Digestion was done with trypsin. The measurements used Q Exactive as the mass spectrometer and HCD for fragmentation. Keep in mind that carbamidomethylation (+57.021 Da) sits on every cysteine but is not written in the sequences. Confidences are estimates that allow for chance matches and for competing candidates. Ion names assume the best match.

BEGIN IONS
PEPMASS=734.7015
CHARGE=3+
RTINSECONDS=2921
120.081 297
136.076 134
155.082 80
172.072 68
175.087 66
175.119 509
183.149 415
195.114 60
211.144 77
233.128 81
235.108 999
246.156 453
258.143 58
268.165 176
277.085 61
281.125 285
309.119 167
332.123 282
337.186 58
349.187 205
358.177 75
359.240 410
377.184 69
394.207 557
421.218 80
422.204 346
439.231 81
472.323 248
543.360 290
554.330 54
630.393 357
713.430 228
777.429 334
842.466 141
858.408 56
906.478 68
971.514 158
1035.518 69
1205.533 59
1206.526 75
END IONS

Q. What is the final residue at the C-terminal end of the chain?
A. Arginine [R].

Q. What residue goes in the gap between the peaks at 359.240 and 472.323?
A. The difference is 113.083, which corresponds to leucine or isoleucine (L/I), residue mass 113.084.

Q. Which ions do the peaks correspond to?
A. y1 (175.119), y2 (246.156), y3 (359.240), y4 (472.323), y5 (543.360), y6 (630.393), y7 (777.429), y8 (906.478), y9 (1035.518), b2 (172.072), b5 (439.231), y7-CH4SO (713.430), y9-CH4SO (971.514), b4-NH3 (309.119), b5-H2O (421.218), b5-NH3 (422.204), internal GP (155.082), internal PL-CO (183.149), internal PL (211.144), internal SGL (258.143), internal GPL (268.165), internal M(ox)E (277.085)

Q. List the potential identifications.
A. GNGPLPLGGSGLM(ox)EEM(ox)SALLAR 0.99

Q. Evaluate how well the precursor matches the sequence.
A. A theoretical m/z of 734.7013 puts the error at +0.3 ppm.

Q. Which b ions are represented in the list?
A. b2 and b5.

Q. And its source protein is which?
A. Protein enabled homolog (ENAH, Q8N8S7), residues 433 to 454.

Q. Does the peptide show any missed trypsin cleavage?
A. No missed cleavages.